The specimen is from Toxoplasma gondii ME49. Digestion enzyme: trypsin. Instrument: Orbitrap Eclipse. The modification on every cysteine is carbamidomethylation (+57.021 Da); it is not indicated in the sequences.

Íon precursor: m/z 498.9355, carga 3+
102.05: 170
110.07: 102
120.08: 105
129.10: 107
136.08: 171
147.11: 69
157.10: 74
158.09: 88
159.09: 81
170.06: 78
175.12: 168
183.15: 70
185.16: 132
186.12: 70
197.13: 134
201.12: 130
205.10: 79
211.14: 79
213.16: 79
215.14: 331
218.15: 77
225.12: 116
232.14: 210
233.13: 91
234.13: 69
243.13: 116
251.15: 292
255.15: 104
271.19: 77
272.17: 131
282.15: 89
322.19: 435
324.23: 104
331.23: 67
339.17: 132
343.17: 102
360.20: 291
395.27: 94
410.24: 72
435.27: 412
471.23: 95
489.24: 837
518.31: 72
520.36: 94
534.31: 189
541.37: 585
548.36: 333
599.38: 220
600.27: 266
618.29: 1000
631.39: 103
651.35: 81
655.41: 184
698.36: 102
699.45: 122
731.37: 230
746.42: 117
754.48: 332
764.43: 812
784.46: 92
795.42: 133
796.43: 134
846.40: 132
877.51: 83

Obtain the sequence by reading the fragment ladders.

The 3+ precursor at m/z 498.9355 corresponds to a neutral mass of 1493.785 Da.

We read the y series from the C-terminus, starting from water plus a proton (19.018):
y1 175.12: +156.10 = R
y2 232.14: +57.02 = G
y3 360.20: +128.06 = Q
y4 489.24: +129.04 = E
y5 618.29: +129.05 = E
y6 731.37: +113.08 = L/I
y7 846.40: +115.03 = D
From the final y ion to the whole peptide (MH+): 648.39 = a stretch of undetermined residues

b series, read from the N-terminus, starting from a proton (1.007):
b2 251.15: +250.14 = a gap (could be H + L/I, in either order)
b3 322.19: +71.04 = A
b4 435.27: +113.08 = L/I
b5 548.36: +113.09 = L/I
b7 764.43: +216.07 = a gap (could be D + T, or E + S, in either order)
b8 877.51: +113.08 = L/I

Between the cleavages of b 548.36 and y 846.40, by the precursor mass: 101.04 = T

These steps get as far as [250.14 Da]ALLTDLEEQGR, leaving the gaps open. Each L may be isoleucine.

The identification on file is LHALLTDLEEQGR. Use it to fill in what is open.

250.14: LH, 250.143 by calculation
Calculated mass 1493.784 Da; observed 1493.785 Da.

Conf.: secure
Labelled peaks:
ion	m/z
y1	175.12
y2	232.14
y3	360.20
y4	489.24
y5	618.29
y6	731.37
y7	846.40
b2	251.15
b3	322.19
b4	435.27
b5	548.36
b7	764.43
b8	877.51
y1-NH3	158.09
y3-NH3	343.17
y4-H2O	471.23
y5-H2O	600.27
b6-H2O	631.39
b7-H2O	746.42
a5	520.36
internal LT-H2O	197.13
internal LT	215.14
internal LE-H2O	225.12
internal LE	243.13
imm E	102.05
imm H	110.07